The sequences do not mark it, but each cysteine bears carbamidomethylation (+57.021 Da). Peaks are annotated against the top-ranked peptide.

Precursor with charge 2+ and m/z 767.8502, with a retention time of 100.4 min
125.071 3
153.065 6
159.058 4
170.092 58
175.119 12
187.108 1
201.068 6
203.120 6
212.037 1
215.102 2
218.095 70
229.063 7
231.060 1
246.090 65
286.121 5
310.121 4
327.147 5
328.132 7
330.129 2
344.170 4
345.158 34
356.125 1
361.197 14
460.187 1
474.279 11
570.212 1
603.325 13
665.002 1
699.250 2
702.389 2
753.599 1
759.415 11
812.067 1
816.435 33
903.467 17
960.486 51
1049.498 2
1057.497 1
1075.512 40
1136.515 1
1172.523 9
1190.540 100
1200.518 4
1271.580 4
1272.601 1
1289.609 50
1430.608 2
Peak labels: 1190.540 y_11, 218.095 a_2, 246.090 b_2, 960.486 y_9, 1289.609 y_12, 1075.512 y_10, 345.158 b_3, 816.435 y_7, 903.467 y_8, 361.197 y_2, 603.325 y_4, 175.119 y_1, 474.279 y_3, 759.415 y_6, 1172.523 y_11-H2O, 229.063 b_2-NH3, 328.132 b_3-NH3, 327.147 b_3-H2O, 344.170 y_2-NH3, 215.102 internal VD, 702.389 y_5, 330.129 internal VDD, 460.187 b_4, 231.060 internal DD, 1057.497 y_10-H2O, 187.108 internal VD-CO
Match: NMVDDGSGGVEIWR
Certainty: 0.99
Mods: none | Formula: C64H99N19O23S | Theoretical neutral mass: 1533.6882 Da | Precursor neutral mass: 1533.686 Da | Cleavage: one end was not made by the enzyme | Order not fixed by the main ion series: N1-M2

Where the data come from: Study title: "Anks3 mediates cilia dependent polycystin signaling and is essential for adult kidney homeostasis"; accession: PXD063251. The sample is from Mus musculus. Experimental condition: strain: Pkd1 flox/flox; Pax8rtTA; TetOCre; material: primary kidney cell culture; extract: anti-Anks3 immunoprecipitate, 75 kDa gel band. The protein sample was treated with trypsin for digestion. Measurements were performed with Q Exactive Plus as the instrument.